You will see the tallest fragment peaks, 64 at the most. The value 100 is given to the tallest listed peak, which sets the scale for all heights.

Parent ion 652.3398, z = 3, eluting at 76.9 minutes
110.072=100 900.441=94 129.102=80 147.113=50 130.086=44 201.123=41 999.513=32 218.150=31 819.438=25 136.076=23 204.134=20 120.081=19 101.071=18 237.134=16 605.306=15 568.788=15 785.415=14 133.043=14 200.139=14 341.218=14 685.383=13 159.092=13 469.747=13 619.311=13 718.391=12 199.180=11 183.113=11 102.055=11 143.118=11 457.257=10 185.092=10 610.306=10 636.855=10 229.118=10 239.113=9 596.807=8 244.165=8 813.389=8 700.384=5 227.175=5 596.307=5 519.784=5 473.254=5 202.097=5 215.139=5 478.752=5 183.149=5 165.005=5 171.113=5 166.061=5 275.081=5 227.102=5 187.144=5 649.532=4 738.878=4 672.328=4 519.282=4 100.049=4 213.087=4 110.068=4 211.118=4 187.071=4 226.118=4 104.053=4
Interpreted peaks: 110.072 -> imm H, 900.441 -> b8, 129.102 -> y1-H2O, 147.113 -> y1, 130.086 -> y1-NH3, 201.123 -> a2, 999.513 -> b9, 218.150 -> y2, 819.438 -> y8, 237.134 -> internal-VH, 605.306 -> y6, 568.788 -> b10²⁺, 785.415 -> b7, 133.043 -> imm C(cam), 200.139 -> y2-H2O, 469.747 -> y9-H2O²⁺, 619.311 -> b11²⁺, 718.391 -> y7, 102.055 -> imm E, 143.118 -> internal-LG-CO, 610.306 -> b11-H2O²⁺, 229.118 -> b2, 239.113 -> internal-HT, 519.784 -> y10-H2O²⁺+i, 215.139 -> internal-LT, 478.752 -> y9²⁺, 171.113 -> internal-LG, 275.081 -> internal-GC(cam)G, 187.144 -> internal-LT-CO, 519.282 -> y10-H2O²⁺, 211.118 -> internal-HT-CO, 187.071 -> internal-EG
Peptide call: DLTLREGDVHTLGC(cam)GIAK [secure, 99%]
Mods: carbamidomethylation on C14; Chemical formula: C82H139N25O28S; Precursor mass error: +1.7 ppm; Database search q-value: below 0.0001; Organism: Mus musculus; Observed mass: 1953.998 Da; Order not shown by the fragments: D1-L2, T3-G7, G13-I16

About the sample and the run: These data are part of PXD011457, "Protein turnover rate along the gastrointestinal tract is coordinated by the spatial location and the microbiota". Species: Mus musculus. The sample: fraction: SAX fraction pH 11. The proteins had been digested by trypsin. Dissociation method: HCD.